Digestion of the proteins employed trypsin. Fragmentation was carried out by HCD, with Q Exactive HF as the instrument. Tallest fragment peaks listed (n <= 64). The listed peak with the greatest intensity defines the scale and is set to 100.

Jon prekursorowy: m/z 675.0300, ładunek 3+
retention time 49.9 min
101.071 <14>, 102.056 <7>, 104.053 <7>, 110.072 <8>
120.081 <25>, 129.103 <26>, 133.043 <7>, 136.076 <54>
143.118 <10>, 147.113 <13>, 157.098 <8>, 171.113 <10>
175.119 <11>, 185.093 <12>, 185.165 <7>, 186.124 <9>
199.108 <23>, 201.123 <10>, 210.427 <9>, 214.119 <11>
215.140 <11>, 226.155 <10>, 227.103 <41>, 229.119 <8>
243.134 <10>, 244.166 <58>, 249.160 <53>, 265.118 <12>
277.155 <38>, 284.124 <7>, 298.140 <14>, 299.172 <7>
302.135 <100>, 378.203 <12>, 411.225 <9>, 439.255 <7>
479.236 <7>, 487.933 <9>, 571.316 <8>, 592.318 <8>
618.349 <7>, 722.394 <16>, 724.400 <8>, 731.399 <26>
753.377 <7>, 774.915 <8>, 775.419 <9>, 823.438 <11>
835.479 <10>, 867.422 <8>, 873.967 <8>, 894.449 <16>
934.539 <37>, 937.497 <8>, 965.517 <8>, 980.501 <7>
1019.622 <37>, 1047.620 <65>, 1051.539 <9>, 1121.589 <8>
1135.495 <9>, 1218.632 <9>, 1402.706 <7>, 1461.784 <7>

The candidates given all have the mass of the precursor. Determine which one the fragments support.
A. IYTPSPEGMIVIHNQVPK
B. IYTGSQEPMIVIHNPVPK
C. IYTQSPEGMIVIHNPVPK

IYTPSPEGMIVIHNQVPK, listed as A. b and y ions that find a matching peak: 13 for A, 6 for B and 6 for C.

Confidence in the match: 0.99
Explained peaks:
immonium Q: 101.071
immonium E: 102.056
immonium M: 104.053
immonium H: 110.072
y_1-H2O: 129.103
immonium Y: 136.076
y_1: 147.113
internal-PS-CO: 157.098
internal-TP-CO: 171.113
internal-PS: 185.093
internal-TP: 199.108
y_2-H2O: 226.155
internal-PE: 227.103
y_2: 244.166
a_2: 249.160
internal-YT: 265.118
b_2: 277.155
internal-PEG: 284.124
b_3: 378.203
internal-HNQV: 479.236
y_11^2+: 618.349
y_6: 722.394
y_13^2+: 731.399
y_14^2+: 774.915
y_14^2+ iso1: 775.419
y_15^2+: 823.438
y_7: 835.479
y_16^2+: 873.967
y_8: 934.539
y_13: 1461.784